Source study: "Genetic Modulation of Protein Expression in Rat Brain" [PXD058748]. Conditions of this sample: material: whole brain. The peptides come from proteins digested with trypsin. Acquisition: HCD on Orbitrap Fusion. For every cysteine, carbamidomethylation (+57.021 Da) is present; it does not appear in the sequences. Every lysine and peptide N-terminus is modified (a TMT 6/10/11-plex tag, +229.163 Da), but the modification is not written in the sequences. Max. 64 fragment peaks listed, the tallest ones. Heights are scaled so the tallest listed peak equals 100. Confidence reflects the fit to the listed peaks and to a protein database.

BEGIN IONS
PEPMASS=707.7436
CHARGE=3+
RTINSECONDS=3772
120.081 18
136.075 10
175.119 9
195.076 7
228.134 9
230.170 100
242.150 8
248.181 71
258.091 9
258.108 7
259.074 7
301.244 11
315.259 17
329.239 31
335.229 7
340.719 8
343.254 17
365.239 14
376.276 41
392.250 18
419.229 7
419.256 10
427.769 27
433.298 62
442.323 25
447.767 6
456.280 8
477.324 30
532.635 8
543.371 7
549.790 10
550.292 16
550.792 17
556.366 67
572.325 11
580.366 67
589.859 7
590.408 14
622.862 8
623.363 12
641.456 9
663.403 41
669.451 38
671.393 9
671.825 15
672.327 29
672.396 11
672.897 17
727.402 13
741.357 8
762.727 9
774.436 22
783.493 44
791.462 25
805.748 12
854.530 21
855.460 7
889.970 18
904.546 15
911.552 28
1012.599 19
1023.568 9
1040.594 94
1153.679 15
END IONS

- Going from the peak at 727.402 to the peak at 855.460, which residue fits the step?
  The gap equals 128.058 and corresponds to glutamine (Q), which has a residue mass of 128.059.

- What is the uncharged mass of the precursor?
  Neutral mass: 2120.209 Da; formula: (m/z − 1.00728) × 3.

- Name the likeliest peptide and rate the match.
  1. VLNLNAGEILQM[Oxidation]FGK | 0.99

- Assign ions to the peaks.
  120.081 [immonium F]; 228.134 [internal-LN]; 230.170 [cleaved tag]; 242.150 [internal-LQ]; 258.108 [internal-AGE]; 301.244 [a1]; 329.239 [b1]; 376.276 [y1]; 433.298 [y2]; 442.323 [b2]; 556.366 [b3]; 580.366 [y3]; 641.456 [a4]; 663.403 [y4-64]; 669.451 [b4]; 727.402 [y4]; 783.493 [b5]; 791.462 [y5-64]; 854.530 [b6]; 855.460 [y5]; 904.546 [y6-64]; 911.552 [b7]; 1012.599 [a8]; 1023.568 [b8-17]; 1040.594 [b8]; 1153.679 [b9]